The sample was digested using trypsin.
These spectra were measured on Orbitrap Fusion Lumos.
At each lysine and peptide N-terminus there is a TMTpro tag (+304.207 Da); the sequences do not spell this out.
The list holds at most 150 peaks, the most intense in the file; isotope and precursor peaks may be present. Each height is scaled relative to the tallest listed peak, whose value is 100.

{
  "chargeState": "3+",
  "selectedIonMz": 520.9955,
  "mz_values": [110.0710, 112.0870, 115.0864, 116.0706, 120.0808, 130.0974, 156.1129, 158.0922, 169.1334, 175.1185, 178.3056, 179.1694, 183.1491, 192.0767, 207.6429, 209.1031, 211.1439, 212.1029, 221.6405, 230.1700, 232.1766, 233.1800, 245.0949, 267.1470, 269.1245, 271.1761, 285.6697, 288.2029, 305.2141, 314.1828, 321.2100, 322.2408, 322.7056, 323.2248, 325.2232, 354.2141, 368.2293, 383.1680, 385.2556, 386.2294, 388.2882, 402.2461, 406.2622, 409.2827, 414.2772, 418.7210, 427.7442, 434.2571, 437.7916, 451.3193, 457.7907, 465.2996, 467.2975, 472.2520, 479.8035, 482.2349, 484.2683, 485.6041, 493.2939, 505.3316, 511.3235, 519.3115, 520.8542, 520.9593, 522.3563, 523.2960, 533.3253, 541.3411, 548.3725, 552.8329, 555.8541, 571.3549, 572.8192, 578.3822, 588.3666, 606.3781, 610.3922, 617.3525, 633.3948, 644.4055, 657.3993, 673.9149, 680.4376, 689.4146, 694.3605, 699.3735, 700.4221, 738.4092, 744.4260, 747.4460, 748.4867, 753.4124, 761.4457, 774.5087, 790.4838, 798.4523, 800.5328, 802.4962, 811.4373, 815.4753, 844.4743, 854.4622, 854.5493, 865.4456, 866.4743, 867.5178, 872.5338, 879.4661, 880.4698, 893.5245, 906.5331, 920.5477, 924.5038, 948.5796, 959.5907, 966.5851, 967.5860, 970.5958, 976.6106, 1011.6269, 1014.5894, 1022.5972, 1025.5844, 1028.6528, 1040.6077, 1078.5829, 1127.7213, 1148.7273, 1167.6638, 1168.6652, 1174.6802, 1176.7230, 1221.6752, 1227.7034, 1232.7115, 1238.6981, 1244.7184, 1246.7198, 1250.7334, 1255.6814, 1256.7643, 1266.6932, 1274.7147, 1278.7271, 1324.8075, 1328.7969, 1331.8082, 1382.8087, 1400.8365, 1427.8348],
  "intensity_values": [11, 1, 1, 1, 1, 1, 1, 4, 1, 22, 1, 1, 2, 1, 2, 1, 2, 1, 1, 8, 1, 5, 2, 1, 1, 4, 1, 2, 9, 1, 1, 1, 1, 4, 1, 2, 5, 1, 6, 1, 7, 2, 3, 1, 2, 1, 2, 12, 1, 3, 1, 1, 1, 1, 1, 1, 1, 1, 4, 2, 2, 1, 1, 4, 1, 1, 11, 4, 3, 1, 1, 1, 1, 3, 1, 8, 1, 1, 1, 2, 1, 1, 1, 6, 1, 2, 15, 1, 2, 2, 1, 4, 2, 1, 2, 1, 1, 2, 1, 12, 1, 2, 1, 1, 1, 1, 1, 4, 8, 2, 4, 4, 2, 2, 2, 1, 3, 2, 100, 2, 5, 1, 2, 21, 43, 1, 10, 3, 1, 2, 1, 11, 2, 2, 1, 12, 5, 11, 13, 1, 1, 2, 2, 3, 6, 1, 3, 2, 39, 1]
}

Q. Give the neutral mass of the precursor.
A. Neutral mass: 1559.965 Da; formula: (m/z − 1.00728) × 3.

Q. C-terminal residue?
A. Arginine (R).

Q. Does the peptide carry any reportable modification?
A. No modifications to list.

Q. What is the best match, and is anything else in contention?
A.
- EVPNKPLR (prob. 0.99)

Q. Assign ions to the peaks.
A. immonium R-NH3 (112.0870), y1-NH3 (158.0922), y1 (175.1185), y2-NH3 (271.1761), y2 (288.2029), intact tag (305.2141), y3-NH3 (368.2293), y3 (385.2556), a1 (406.2622), y4++ (409.2827), b1 (434.2571), y5-NH3++ (457.7907), a2 (505.3316), b2 (533.3253), y7-NH3++ (555.8541), int(PNK) (644.4055), b4 (744.4260), y4-NH3 (800.5328), y6-NH3 (1011.6269), y6 (1028.6528), y7 (1127.7213), a5 (1148.7273), b5 (1176.7230)

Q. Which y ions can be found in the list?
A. y1, y2, y3, y4, y6 and y7.

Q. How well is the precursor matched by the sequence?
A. The calculated value is m/z 520.9954, and the resulting error is +0.1 ppm.

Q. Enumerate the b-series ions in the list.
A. b1, b2, b4 and b5.

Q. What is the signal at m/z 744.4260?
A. What appears at m/z 744.4260 is b4, namely the first 4 residues (EVPN), charge 1+.